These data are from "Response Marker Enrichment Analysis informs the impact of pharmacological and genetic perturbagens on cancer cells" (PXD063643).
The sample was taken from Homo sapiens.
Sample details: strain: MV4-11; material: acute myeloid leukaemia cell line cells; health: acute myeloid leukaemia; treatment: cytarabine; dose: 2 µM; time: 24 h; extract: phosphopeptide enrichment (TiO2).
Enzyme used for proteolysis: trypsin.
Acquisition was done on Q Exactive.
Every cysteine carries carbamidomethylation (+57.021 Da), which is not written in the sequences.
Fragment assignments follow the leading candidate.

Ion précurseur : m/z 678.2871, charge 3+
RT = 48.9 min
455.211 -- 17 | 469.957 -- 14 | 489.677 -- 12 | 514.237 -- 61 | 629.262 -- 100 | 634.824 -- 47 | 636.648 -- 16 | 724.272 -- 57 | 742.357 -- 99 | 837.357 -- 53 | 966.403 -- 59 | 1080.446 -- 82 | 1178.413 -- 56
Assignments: 514.237: y4, 629.262: y5 +D, 742.357: y6 +L, 1178.413: b9, 724.272: b6-H3PO4, 837.357: b7-H3PO4, 966.403: b8-H3PO4, 1080.446: b9-H3PO4
Peptide call: S(+79.97)LCHDEIENLLDSDHR
Posterior probability: 0.90
PTMs: phosphorylation on S1
Error: +1.8 ppm
Explained intensity: 84%
Neutral mass: 2031.839 Da
Order not shown by the fragments: S1-N9, S13-R16